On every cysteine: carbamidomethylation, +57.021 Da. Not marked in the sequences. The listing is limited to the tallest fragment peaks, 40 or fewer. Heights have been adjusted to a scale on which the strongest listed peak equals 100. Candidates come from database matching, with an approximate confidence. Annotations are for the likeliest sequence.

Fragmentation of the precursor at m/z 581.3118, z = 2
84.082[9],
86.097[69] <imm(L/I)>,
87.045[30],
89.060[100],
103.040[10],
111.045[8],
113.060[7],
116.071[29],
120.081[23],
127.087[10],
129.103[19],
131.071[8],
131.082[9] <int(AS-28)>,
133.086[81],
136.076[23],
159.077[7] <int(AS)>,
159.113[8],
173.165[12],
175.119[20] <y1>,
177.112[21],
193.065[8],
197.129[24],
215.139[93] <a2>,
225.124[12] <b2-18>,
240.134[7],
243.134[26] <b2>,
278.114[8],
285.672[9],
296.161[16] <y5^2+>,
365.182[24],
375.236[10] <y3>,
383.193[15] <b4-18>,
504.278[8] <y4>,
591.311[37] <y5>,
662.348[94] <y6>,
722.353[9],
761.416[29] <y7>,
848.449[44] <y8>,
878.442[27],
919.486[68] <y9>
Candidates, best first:
#1 EIASVASELSR (high)
PTMs: none; Elemental formula: C48H84N14O19; Precursor error: +4.6 ppm; Backbone bonds with an ion: 8 of 10; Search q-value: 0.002

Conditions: The sample derives from Candidatus Nitrospira inopinata. The digestion used trypsin. Run on Q Exactive HF, fragmented with HCD.